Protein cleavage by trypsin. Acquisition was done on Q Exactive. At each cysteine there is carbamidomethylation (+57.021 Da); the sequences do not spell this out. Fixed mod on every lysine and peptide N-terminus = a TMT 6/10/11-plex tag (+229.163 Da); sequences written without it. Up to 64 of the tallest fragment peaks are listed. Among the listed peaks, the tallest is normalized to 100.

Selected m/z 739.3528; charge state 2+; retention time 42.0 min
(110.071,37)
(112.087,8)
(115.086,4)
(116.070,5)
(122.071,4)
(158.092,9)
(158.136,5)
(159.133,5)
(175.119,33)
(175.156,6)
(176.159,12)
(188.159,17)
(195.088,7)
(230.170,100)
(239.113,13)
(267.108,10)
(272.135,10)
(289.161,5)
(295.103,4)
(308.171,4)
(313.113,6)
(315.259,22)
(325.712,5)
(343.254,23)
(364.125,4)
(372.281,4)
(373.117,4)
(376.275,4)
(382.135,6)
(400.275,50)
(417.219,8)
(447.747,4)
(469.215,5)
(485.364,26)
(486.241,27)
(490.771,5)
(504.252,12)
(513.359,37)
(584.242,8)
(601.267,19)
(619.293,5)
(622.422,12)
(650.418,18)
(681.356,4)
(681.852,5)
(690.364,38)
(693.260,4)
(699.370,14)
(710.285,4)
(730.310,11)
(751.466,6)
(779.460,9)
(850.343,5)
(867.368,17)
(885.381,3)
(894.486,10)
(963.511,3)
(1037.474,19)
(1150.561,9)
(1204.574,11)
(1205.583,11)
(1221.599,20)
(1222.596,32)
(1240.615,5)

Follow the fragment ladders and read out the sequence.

Precursor neutral mass is 1476.691 Da (m/z 739.3528, charge state 2+).

y series from the C-terminal end, starting value H2O + H+ (19.018):
y1 175.119: +156.101 = R
y2 289.161: +114.042 = N
y3 417.219: +128.058 = Q
MH+ minus the last y ion: 1060.48 = a gap, not read here

Starting from a proton (1.007), the b series reads from the N-terminus:
b1 343.254: +342.247 = L/I with the terminal +229.16
b2 400.275: +57.021 = G
b3 513.359: +113.084 = L/I
b4 650.418: +137.059 = H
b5 779.460: +129.042 = E
b6 894.486: +115.026 = D

Joining the ladders at b 894.486 and y 417.219: 167.00 = S(+79.97)

The peptide LGIHEDS(+79.97)QNR is the match, with a theoretical mass of 1476.693 Da. The steps do not tell L from I, so the letters chosen there are not shown by the ladders.

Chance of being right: 0.99
Fragment annotation:
  175.119 y1
  289.161 y2
  417.219 y3
  343.254 b1
  400.275 b2
  513.359 b3
  650.418 b4
  779.460 b5
  894.486 b6
  447.747 b6++
  158.092 y1-NH3
  272.135 y2-NH3
  486.241 y4-H3PO4
  601.267 y5-H3PO4
  730.310 y6-H3PO4
  867.368 y7-H3PO4
  1037.474 y9-H3PO4
  963.511 b7-H3PO4
  315.259 a1
  372.281 a2
  485.364 a3
  622.422 a4
  751.466 a5
  690.364 precursor-H3PO4++
  239.113 HE-CO internal
  267.108 HE internal
  308.171 GIH internal
  364.125 HED-H2O internal
  382.135 HED internal
  110.071 imm. H
  112.087 imm. R-NH3
  230.170 whole tag